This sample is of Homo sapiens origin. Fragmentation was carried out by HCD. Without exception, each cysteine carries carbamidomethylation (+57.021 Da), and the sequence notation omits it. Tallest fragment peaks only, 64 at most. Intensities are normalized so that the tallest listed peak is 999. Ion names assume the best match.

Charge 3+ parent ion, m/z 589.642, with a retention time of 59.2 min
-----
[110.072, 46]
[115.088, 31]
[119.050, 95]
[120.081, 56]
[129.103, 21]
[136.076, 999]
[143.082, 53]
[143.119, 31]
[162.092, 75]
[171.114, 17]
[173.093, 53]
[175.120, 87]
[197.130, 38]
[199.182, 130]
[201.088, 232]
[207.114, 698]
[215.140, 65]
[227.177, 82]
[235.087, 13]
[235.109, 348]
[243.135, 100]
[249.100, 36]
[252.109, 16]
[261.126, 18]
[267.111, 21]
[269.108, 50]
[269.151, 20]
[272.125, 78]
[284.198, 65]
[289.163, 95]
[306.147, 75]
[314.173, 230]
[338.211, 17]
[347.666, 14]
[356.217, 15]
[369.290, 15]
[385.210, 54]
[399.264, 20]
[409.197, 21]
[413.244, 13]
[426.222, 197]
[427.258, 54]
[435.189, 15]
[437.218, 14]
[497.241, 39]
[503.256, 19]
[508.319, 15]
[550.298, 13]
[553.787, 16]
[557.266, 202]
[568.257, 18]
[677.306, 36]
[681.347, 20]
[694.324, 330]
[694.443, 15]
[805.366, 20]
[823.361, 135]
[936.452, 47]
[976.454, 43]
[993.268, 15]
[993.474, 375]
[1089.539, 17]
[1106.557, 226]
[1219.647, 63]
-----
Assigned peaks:
175.120,y1
289.163,y2
426.222,y3
557.266,y4
694.324,y5
347.666,y5++
823.361,y6
936.452,y7
993.474,y8
497.241,y8++
1106.557,y9
553.787,y9++
1219.647,y10
235.109,b2
306.147,b3
435.189,b4
409.197,y3-NH3
976.454,y8-NH3
1089.539,y9-NH3
207.114,a2
115.088,int(AA-CO)
143.082,int(AA)
143.119,int(LG-CO)
171.114,int(LG)
173.093,int(AE-CO)
199.182,int(II-CO)
201.088,int(AE)
215.140,int(EI-CO)
227.177,int(II)
243.135,int(EI)
249.100,int(EH-H2O)
252.109,int(HN)
267.111,int(EH)
269.108,int(HM)
272.125,int(AAE)
284.198,int(ILG)
314.173,int(AEI)
385.210,int(AAEI)
413.244,int(LGLE)
427.258,int(AEII)
437.218,int(GLEH)
110.072,imm. H
136.076,imm. Y
Peptide matches:
1) YAAEIILGLEHMHNR	0.99
PTMs: none
Chemical formula: C78H123N23O22S
Calculated monoisotopic mass: 1765.8934 Da
Share of listed intensity explained: 91%
Backbone bonds with an ion: 13 of 14
Measured neutral mass: 1765.904 Da